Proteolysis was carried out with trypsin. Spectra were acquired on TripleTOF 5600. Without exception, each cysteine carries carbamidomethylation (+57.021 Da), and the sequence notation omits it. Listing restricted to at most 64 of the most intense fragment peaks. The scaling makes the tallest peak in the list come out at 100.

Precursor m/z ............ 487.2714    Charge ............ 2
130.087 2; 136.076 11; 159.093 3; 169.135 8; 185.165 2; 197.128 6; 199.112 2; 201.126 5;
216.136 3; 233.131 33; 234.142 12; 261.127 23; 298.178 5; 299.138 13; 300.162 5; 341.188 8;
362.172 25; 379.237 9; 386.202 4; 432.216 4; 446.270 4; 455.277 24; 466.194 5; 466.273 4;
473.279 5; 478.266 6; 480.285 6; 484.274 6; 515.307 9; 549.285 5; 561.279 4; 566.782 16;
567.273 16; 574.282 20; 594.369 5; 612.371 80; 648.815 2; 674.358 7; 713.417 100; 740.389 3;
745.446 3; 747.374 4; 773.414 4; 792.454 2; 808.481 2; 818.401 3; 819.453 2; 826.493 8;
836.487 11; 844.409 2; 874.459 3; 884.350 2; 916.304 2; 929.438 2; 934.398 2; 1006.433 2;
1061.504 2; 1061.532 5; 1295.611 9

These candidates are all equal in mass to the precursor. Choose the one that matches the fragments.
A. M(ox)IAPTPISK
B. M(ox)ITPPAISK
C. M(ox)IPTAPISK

Option B: M(ox)ITPPAISK.

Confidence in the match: fairly high
Ion assignments: 234.142 -> y2, 515.307 -> y5, 612.371 -> y6, 713.417 -> y7, 826.493 -> y8, 261.127 -> b2, 362.172 -> b3, 740.389 -> b7, 130.087 -> y1-NH3, 216.136 -> y2-H2O, 201.126 -> y4-NH3^2, 594.369 -> y6-H2O, 298.178 -> y6-NH3^2, 808.481 -> y8-H2O, 197.128 -> b2-CH4SO, 233.131 -> a2, 478.266 -> prec-H2O^2